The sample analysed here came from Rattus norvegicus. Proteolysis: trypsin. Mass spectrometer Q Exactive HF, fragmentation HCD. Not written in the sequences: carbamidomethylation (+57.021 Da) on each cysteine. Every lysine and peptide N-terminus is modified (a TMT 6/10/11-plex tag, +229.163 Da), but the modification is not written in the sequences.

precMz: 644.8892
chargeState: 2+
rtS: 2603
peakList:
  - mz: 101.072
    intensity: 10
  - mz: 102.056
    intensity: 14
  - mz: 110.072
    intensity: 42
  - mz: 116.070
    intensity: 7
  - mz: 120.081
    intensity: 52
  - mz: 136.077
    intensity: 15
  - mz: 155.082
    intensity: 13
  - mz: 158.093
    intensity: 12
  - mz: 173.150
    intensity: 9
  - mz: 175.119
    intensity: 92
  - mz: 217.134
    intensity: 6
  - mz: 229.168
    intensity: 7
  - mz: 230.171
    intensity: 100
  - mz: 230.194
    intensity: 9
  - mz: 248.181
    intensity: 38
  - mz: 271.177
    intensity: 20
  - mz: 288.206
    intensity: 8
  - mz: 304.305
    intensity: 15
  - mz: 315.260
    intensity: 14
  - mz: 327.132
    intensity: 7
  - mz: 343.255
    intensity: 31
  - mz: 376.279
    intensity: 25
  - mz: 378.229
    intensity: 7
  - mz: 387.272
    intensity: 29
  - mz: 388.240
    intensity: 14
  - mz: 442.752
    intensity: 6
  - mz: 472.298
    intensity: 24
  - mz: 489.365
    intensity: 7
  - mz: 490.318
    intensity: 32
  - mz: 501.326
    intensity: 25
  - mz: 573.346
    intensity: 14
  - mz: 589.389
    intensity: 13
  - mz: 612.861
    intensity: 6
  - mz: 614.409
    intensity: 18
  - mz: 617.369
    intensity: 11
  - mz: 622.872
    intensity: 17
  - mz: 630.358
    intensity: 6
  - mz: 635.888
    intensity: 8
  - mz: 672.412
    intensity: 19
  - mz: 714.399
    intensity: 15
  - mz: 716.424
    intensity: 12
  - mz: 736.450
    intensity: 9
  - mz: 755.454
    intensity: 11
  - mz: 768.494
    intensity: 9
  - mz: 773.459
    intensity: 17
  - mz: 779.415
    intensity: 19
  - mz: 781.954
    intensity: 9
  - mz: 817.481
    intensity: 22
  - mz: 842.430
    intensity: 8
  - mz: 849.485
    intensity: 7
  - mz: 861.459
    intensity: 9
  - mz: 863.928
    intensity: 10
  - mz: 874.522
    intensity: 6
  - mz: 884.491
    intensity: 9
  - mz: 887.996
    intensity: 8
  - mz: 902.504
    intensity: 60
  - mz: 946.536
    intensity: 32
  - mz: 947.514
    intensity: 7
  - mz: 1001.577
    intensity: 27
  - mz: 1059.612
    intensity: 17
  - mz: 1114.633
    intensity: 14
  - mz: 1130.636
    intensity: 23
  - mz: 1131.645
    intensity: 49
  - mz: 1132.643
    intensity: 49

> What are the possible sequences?
LETVTEVIR [very high, 99%]

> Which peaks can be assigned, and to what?
y1 at 175.12, y2 at 288.21, y3 at 387.27, y5 at 617.37, y6 at 716.42, y7 at 817.48, y8 at 946.54, b1 at 343.26, b2 at 472.30, b3 at 573.35, b4 at 672.41, b5 at 773.46, b6 at 902.50, b7 at 1001.58, y1-NH3 at 158.09, y2-NH3 at 271.18, b5-H2O at 755.45, b6-H2O at 884.49, a1 at 315.26, precursor-H2O²⁺ at 635.89, imm E at 102.06, cleaved tag at 230.17

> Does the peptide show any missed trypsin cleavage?
It has none.

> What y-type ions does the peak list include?
y1, y2, y3, y5, y6, y7 and y8.